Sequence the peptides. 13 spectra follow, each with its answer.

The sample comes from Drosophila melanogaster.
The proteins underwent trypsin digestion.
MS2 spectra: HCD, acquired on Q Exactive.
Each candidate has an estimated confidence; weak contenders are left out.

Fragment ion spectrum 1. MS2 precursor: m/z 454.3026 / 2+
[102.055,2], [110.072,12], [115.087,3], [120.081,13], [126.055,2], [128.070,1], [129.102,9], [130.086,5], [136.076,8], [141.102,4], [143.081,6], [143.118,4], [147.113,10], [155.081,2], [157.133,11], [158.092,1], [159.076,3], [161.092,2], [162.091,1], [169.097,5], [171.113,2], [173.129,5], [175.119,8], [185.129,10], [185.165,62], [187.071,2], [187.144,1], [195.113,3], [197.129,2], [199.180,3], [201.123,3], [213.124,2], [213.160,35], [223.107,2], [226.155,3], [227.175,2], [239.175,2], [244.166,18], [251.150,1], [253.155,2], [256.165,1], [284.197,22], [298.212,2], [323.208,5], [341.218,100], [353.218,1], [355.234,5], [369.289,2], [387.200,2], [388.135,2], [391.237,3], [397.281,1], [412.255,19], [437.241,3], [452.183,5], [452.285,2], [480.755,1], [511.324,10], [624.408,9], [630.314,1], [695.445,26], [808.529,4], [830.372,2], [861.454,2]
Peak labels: 129.102 [y1-H2O], 130.086 [y1-NH3], 141.102 [internal AP-CO], 143.118 [internal VA-CO], 147.113 [y1], 157.133 [internal LA-CO], 169.097 [internal AP], 171.113 [internal VA], 185.129 [internal LA], 185.165 [a2], 195.113 [internal PP], 213.160 [b2], 226.155 [y2-H2O], 244.166 [y2], 256.165 [y5^2], 284.197 [b3], 298.212 [internal LAI], 323.208 [y3-H2O], 341.218 [y3], 355.234 [internal AIVA], 369.289 [a4], 397.281 [b4], 412.255 [y4], 511.324 [y5], 624.408 [y6], 695.445 [y7], 808.529 [y8]
What it could be:
* VLAIVAPPK | near certain
Formula: C44H78N10O10; Protein: FI01414p (Mtr3, Q9VW53); Residues the ladder does not order: none

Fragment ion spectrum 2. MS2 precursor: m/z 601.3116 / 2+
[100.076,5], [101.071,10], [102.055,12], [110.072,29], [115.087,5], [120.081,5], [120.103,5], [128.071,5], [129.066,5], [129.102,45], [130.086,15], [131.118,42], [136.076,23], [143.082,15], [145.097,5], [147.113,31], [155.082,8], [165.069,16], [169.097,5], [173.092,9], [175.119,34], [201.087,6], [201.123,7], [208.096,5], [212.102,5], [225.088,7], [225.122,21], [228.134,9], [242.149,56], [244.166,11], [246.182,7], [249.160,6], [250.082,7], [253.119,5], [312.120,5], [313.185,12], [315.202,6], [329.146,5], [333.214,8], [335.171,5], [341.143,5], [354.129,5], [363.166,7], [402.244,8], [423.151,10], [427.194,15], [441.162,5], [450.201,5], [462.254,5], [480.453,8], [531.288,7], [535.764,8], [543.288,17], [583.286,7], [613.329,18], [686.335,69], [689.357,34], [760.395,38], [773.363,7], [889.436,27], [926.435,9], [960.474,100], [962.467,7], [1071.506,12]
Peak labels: 101.071 [Q immonium], 102.055 [E immonium], 175.119 [y1], 225.122 [b2-NH3], 242.149 [b2], 313.185 [b3], 329.146 [internal QAE], 402.244 [y3], 531.288 [y4], 535.764 [y10-H2O^2], 689.357 [y6], 760.395 [y7], 889.436 [y8], 960.474 [y9], 1071.506 [y10-NH3]
What it could be:
* LQAEASAEQVR | near certain
Formula: C49H84N16O19; Residues the ladder does not order: L1-Q2, S6-A7, Q9-V10

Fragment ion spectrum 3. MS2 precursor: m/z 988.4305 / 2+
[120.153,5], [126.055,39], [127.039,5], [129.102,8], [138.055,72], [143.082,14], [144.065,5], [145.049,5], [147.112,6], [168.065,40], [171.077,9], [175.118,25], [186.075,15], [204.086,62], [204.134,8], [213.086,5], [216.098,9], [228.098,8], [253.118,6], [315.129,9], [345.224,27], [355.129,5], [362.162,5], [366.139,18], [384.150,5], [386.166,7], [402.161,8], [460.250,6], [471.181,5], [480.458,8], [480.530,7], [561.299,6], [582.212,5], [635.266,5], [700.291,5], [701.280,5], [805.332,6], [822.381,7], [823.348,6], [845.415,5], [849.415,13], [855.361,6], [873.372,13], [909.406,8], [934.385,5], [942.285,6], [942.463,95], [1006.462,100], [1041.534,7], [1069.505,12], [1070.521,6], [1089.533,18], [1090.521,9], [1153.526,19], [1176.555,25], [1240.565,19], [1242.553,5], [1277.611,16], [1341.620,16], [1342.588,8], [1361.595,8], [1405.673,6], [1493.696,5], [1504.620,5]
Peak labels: 175.118 [y1], 228.098 [b3-H2O], 315.129 [b4-H2O], 345.224 [y3], 402.161 [b5-H2O], 460.250 [y4], 561.299 [y5], 635.266 [b7], 805.332 [b9-H2O], 822.381 [y8], 823.348 [b9], 845.415 [y9-CH4SO], 909.406 [y9], 942.463 [y10-CH4SO], 1006.462 [y10], 1089.533 [y11-CH4SO], 1153.526 [y11], 1240.565 [y12], 1277.611 [y13-CH4SO], 1341.620 [y13], 1405.673 [y14-CH4SO]
What it could be:
* GSTSSSQTSFPSGGM[+15.9949]TDAVR | very likely
Formula: C78H126N24O34S; Protein: Transcription elongation factor S-II (TfIIS, P20232); Residues the ladder does not order: G1-Q7, G13-M15, A18-V19

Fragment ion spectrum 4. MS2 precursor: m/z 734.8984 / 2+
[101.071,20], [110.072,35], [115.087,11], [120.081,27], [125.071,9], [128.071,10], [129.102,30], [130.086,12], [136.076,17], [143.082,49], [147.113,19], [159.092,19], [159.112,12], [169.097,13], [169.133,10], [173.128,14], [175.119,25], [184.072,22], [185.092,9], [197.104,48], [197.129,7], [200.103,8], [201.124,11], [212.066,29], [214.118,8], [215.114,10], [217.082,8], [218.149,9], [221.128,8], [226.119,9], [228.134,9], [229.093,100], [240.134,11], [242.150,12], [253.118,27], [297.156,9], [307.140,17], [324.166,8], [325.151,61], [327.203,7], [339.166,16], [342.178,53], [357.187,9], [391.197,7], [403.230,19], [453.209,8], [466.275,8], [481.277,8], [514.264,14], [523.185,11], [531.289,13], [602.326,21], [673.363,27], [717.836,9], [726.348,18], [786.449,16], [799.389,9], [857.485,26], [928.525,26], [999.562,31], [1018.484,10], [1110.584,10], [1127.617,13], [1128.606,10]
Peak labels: 101.071 [Q immonium], 115.087 [internal AA-CO], 129.102 [y1-H2O], 130.086 [y1-NH3], 143.082 [internal AA], 147.113 [y1], 200.103 [internal QA], 201.124 [y2-NH3], 212.066 [b2-NH3], 214.118 [internal AAA], 218.149 [y2], 228.134 [internal NL], 229.093 [b2], 242.150 [internal LQ], 324.166 [b3-H2O], 325.151 [b3-NH3], 327.203 [internal AAAL], 342.178 [b3], 403.230 [y4], 453.209 [b4-NH3], 514.264 [y5-NH3], 531.289 [y5], 602.326 [y6], 673.363 [y7], 786.449 [y8], 857.485 [y9], 928.525 [y10], 999.562 [y11], 1110.584 [y12-NH3], 1127.617 [y12]
What it could be:
* NNLQAAALAAQNAAK | near certain
Formula: C61H105N21O21; Residues the ladder does not order: N12-A13

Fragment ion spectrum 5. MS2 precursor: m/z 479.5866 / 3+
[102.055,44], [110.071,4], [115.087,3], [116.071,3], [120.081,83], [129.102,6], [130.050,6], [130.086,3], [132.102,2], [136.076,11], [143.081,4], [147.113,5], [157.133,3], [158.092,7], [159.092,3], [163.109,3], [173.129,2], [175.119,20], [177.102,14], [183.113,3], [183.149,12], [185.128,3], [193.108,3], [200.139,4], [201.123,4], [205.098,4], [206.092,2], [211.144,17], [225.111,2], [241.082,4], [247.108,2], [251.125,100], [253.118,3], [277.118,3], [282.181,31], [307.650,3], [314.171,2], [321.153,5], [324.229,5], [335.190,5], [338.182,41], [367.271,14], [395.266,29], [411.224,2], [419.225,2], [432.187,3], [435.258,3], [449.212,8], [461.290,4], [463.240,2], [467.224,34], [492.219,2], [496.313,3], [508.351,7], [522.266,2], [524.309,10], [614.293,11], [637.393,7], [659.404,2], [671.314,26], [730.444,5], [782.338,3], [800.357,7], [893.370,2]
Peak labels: 102.055 [E immonium], 120.081 [F immonium], 136.076 [Y immonium], 157.133 [internal LA-CO], 158.092 [y1-NH3], 175.119 [y1], 177.102 [internal GF-CO], 183.149 [a2], 185.128 [internal LA], 205.098 [internal GF], 211.144 [b2], 225.111 [y3-H2O^2], 277.118 [internal FE], 282.181 [internal PLA], 307.650 [y4^2], 314.171 [internal ALE], 321.153 [y2-NH3], 324.229 [b3], 338.182 [y2], 367.271 [a4], 395.266 [b4], 449.212 [y3-H2O], 467.224 [y3], 508.351 [b5], 524.309 [internal PLALE], 614.293 [y4], 637.393 [b6], 671.314 [y5], 800.357 [y6]
What it could be:
* IPLALEEGFEYR | near certain
Formula: C67H101N15O20; Residues the ladder does not order: I1-P2

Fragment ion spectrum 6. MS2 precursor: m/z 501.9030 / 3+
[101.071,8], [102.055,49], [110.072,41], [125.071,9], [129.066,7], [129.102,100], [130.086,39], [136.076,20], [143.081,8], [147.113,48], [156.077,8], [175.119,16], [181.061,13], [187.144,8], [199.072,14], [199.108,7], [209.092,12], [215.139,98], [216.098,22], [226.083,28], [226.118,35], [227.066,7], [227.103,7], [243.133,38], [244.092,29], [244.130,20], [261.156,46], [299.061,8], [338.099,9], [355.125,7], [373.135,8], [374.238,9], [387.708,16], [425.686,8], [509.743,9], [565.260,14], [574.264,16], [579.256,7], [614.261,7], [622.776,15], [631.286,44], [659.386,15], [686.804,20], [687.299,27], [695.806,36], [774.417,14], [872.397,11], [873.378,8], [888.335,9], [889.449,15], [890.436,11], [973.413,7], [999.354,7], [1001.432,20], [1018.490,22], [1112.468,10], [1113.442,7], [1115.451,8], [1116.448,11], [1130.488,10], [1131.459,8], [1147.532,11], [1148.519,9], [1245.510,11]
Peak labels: 102.055 [E immonium], 129.102 [y1-H2O], 130.086 [y1-NH3], 147.113 [y1], 215.139 [a2], 216.098 [internal EN-CO], 226.083 [internal EN-H2O], 243.133 [b2], 244.092 [internal EN], 244.130 [y2-NH3], 261.156 [y2], 355.125 [internal ENE-H2O], 373.135 [internal ENE], 374.238 [y3], 387.708 [y6^2], 509.743 [y8^2], 565.260 [y9-H2O^2], 574.264 [y9^2], 622.776 [y10-NH3^2], 631.286 [y10^2], 659.386 [y5], 686.804 [y11-H2O^2], 687.299 [y11-NH3^2], 695.806 [y11^2], 774.417 [y6], 872.397 [y7-NH3], 889.449 [y7], 1001.432 [b8], 1018.490 [y8], 1113.442 [b9-NH3], 1130.488 [y9-NH3], 1147.532 [y9]
What it could be:
* IENEEDDREINK | near certain
Formula: C60H98N18O27; Protein: Nucleolar MIF4G domain-containing protein 1 homolog (CG9004, Q9W020); Residues the ladder does not order: none

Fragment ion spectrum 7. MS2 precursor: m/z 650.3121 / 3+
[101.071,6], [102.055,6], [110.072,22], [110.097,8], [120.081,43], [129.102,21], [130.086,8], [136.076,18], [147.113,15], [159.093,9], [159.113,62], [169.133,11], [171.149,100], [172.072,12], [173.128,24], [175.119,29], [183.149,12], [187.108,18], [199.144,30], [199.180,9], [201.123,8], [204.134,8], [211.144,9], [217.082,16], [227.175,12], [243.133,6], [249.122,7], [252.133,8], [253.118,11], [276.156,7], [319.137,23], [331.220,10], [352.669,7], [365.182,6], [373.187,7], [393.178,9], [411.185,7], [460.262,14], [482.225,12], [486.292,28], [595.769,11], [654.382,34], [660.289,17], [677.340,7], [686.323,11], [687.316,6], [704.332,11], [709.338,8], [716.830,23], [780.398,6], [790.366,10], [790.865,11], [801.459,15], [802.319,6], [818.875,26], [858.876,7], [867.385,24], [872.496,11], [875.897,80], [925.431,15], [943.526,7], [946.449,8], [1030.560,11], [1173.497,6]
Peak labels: 102.055 [E immonium], 120.081 [F immonium], 171.149 [a2], 172.072 [internal NG], 175.119 [y1], 199.144 [b2], 243.133 [internal LE], 319.137 [internal NGF], 331.220 [y2], 352.669 [y5^2], 460.262 [y3], 595.769 [y9^2], 660.289 [y10^2], 686.323 [y5-H2O], 704.332 [y5], 716.830 [y11^2], 790.366 [y12^2], 790.865 [y12^2 iso1], 818.875 [y13^2], 867.385 [y14-NH3^2], 875.897 [y14^2], 925.431 [y15^2], 1173.497 [y9-NH3]
What it could be:
* VVNGFLEEELDEDERR | near certain
Formula: C82H129N23O32; Residues the ladder does not order: E8-D11, E12-D13

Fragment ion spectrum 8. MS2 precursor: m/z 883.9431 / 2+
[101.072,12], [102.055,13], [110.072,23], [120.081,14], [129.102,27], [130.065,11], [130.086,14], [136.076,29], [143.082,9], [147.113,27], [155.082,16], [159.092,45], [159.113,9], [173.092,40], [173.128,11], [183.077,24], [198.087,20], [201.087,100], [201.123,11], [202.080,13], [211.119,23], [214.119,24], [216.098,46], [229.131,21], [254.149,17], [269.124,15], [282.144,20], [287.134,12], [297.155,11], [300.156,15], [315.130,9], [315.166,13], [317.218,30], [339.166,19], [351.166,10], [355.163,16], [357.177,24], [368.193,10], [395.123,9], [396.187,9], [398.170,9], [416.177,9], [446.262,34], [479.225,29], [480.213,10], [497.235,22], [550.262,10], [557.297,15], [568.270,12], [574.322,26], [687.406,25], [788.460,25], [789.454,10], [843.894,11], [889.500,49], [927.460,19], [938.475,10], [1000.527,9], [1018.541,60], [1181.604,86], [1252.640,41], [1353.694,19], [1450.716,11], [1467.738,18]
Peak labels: 101.072 [Q immonium], 102.055 [a1], 129.102 [y1-H2O], 130.086 [y1-NH3], 136.076 [Y immonium], 147.113 [y1], 173.092 [a2], 183.077 [b2-H2O], 198.087 [internal NT-H2O], 201.087 [b2], 214.119 [internal VN], 216.098 [internal NT], 269.124 [internal NTA-H2O], 282.144 [b3-H2O], 287.134 [internal NTA], 297.155 [internal VNT-H2O], 300.156 [b3], 315.130 [internal QEG], 315.166 [internal VNT], 317.218 [y3], 396.187 [b4-H2O], 446.262 [y4], 497.235 [b5-H2O], 557.297 [y5-NH3], 568.270 [b6-H2O], 574.322 [y5], 687.406 [y6], 788.460 [y7], 889.500 [y8], 1000.527 [y9-H2O], 1018.541 [y9], 1181.604 [y10], 1252.640 [y11], 1353.694 [y12], 1450.716 [y13-NH3], 1467.738 [y13]
What it could be:
* EAVNTAYETTLQEGLK | near certain
Formula: C76H123N19O29; Protein: Probable enoyl-CoA hydratase, mitochondrial (Echs1, Q7JR58); Residues the ladder does not order: E1-A2, G14-L15

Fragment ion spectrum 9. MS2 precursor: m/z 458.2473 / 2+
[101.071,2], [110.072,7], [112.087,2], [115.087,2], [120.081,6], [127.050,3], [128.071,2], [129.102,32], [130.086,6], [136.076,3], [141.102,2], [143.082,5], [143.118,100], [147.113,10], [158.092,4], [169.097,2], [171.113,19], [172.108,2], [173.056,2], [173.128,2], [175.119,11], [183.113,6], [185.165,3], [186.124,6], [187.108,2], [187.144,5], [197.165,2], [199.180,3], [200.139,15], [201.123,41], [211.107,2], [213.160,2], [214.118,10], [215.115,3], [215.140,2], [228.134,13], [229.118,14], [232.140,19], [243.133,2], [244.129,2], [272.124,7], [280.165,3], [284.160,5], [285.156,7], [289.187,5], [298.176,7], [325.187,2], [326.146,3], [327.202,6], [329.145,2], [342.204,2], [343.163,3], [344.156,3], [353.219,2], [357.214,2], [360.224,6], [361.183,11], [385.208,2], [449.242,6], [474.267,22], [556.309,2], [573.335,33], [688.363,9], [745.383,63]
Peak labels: 112.087 [R-NH3 immonium], 143.118 [a2], 158.092 [y1-NH3], 171.113 [b2], 173.056 [internal GD], 175.119 [y1], 185.165 [internal VI-CO], 200.139 [a3], 213.160 [internal VI], 215.115 [y2-NH3], 215.140 [internal IE-CO], 228.134 [b3], 232.140 [y2], 243.133 [internal IE], 272.124 [internal GDV], 342.204 [internal VIE], 343.163 [b4], 344.156 [y3-NH3], 361.183 [y3], 385.208 [internal IGDV], 449.242 [precursor-H2O^2], 474.267 [y4], 556.309 [y5-NH3], 573.335 [y5], 688.363 [y6], 745.383 [y7]
What it could be:
* GIGDVIEGR | near certain
Formula: C38H66N12O14; Residues the ladder does not order: G1-I2

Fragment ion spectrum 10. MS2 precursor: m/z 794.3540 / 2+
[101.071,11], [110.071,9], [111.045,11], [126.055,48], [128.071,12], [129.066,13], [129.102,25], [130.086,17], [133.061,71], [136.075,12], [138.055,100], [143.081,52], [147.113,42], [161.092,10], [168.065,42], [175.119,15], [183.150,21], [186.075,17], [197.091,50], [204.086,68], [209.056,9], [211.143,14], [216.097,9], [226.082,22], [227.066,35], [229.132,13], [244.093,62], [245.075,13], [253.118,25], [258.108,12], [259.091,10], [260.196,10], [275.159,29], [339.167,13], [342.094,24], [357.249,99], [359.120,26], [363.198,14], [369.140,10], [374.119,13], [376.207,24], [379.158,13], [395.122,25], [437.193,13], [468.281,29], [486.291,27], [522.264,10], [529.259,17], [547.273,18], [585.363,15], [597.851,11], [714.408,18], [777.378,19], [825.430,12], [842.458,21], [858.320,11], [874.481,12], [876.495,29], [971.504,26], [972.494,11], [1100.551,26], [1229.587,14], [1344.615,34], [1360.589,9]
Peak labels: 101.071 [Q immonium], 129.102 [y1-H2O], 130.086 [y1-NH3], 147.113 [y1], 216.097 [a2], 226.082 [b2-H2O], 227.066 [b2-NH3], 244.093 [b2], 260.196 [y2], 342.094 [b3-NH3], 357.249 [y3], 359.120 [b3], 374.119 [internal DEE], 468.281 [y4-H2O], 486.291 [y4], 585.363 [y5], 714.408 [y6], 825.430 [y7-NH3], 842.458 [y7], 971.504 [y8], 1100.551 [y9], 1229.587 [y10], 1344.615 [y11]
What it could be:
* DQDEEEQEVEPIK | near certain
Formula: C65H102N16O30; Protein: rRNA biogenesis protein RRP5 (Rrp5, Q9VC94); Residues the ladder does not order: D1-Q2

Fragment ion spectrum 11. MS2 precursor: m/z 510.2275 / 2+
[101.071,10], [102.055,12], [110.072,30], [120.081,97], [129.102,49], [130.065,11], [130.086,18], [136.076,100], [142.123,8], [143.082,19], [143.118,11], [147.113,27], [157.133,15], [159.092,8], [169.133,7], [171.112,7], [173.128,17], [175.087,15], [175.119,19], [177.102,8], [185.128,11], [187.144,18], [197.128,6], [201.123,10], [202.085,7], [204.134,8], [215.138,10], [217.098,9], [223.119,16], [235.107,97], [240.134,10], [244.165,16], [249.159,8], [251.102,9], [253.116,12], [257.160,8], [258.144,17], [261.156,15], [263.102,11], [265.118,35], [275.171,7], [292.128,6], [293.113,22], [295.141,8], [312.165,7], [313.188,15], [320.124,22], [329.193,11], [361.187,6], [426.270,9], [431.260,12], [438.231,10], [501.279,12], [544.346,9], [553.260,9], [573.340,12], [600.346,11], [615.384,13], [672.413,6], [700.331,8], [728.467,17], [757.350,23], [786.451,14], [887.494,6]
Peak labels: 101.071 [Q immonium], 120.081 [F immonium], 129.102 [y1-H2O], 130.086 [y1-NH3], 136.076 [Y immonium], 147.113 [y1], 235.107 [a2], 257.160 [y2-H2O], 258.144 [y2-NH3], 263.102 [b2], 275.171 [y2], 292.128 [a3], 320.124 [b3], 438.231 [y3], 553.260 [y4], 700.331 [y5], 757.350 [y6]
What it could be:
* DFGFDYQK | near certain
Formula: C48H62N10O15; Protein: Rough deal (rod, Q9V9W7); Residues the ladder does not order: D1-F2

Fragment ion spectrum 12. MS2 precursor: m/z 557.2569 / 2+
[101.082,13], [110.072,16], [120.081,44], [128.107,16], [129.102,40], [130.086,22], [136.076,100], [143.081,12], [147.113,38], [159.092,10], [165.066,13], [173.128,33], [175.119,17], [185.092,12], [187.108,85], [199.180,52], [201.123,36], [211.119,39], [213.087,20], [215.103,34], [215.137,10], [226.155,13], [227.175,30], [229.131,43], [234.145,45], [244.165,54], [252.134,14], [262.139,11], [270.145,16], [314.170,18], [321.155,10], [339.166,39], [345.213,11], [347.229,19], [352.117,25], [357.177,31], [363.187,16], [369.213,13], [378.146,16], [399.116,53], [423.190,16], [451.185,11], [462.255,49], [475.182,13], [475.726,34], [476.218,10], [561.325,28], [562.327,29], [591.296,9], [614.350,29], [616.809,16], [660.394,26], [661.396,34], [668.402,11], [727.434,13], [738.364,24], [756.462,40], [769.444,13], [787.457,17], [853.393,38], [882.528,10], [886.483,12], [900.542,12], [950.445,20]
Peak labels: 120.081 [F immonium], 129.102 [y1-H2O], 130.086 [y1-NH3], 136.076 [Y immonium], 147.113 [y1], 262.139 [y2], 363.187 [y3], 475.182 [internal PDFD], 475.726 [y8^2], 591.296 [y5], 738.364 [y6], 853.393 [y7], 950.445 [y8]
What it could be:
* YPDFDLTDK | near certain
Formula: C51H72N10O18; Residues the ladder does not order: D5-L6

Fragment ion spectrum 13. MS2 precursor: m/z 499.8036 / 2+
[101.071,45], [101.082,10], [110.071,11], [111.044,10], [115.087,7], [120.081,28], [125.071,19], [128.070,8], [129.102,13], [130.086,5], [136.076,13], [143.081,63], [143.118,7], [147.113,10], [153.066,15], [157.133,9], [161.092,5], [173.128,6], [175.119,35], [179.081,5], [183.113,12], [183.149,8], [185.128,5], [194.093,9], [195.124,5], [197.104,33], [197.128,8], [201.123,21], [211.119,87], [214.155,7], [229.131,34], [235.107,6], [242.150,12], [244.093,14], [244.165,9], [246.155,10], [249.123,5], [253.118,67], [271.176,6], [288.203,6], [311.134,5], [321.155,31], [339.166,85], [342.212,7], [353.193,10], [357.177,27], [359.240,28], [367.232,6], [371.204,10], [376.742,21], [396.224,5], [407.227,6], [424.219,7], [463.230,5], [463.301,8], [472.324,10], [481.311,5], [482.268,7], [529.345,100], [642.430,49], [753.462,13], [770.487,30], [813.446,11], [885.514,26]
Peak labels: 101.071 [Q immonium], 175.119 [y1], 201.123 [a2], 242.150 [internal GIA], 271.176 [y2-NH3], 288.203 [y2], 339.166 [b3-H2O], 342.212 [y3-NH3], 357.177 [b3], 359.240 [y3], 472.324 [y4], 529.345 [y5], 642.430 [y6], 753.462 [y7-NH3], 770.487 [y7], 885.514 [y8]
What it could be:
* LDQLGIAIR | near certain
Formula: C44H79N13O13; Protein: RNA-splicing ligase RtcB homolog (RtcB, Q9VIW7); Residues the ladder does not order: none